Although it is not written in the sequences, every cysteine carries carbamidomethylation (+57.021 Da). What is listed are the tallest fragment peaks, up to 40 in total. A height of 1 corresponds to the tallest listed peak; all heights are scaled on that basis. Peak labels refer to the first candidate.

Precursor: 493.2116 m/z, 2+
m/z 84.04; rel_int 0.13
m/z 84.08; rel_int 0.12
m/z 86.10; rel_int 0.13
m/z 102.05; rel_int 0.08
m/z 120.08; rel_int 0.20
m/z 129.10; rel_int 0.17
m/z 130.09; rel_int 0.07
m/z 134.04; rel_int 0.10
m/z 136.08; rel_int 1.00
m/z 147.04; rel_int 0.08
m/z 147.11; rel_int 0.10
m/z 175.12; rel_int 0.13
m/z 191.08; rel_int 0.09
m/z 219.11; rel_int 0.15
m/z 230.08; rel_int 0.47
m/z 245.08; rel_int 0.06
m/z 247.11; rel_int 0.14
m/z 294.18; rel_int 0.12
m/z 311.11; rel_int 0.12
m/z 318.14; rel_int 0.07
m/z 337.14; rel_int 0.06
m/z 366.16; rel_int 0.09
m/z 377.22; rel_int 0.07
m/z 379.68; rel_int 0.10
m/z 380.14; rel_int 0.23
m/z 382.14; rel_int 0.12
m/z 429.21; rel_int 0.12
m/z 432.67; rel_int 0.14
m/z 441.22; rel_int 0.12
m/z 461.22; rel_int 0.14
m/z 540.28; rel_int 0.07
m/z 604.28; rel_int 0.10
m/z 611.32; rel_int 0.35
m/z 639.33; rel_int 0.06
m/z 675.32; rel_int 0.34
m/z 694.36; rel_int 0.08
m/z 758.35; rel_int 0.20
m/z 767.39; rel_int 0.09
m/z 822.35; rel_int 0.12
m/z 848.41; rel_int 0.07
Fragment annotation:
| m/z | ion |
|---|---|
| 147.11 | y1 |
| 294.18 | y2 |
| 441.22 | y3 |
| 604.28 | y4 |
| 675.32 | y5 |
| 822.35 | y6 |
| 311.11 | b2 |
| 382.14 | b3 |
| 129.10 | y1-H2O |
| 130.09 | y1-NH3 |
| 377.22 | y3-CH4SO |
| 540.28 | y4-CH4SO |
| 611.32 | y5-CH4SO |
| 758.35 | y6-CH4SO |
| 247.11 | b2-CH4SO |
| 318.14 | b3-CH4SO |
| 84.08 | K-NH3 immonium |
| 120.08 | F immonium |
| 136.08 | Y immonium |
Top candidate: YM(ox)AYM(ox)FK
Est. probability: 0.99
Alternatives: none found
PTMs: oxidation on M2 and oxidation on M5
Mass error: +0.1 ppm
From protein: Glyceraldehyde-3-phosphate dehydrogenase (KIW84_010293, A0A9D5BDK3)
Neutral mass: 984.409 Da
Stretches of unproven order: none

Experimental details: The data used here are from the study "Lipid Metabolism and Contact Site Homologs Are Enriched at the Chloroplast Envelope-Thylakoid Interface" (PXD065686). The analysed material came from Lathyrus oleraceus. Sample details: material: chloroplast membrane fraction; extract: sucrose gradient membrane fraction, in-gel tryptic digest. Digestion of the proteins employed trypsin. For these measurements the instrument was Orbitrap Eclipse.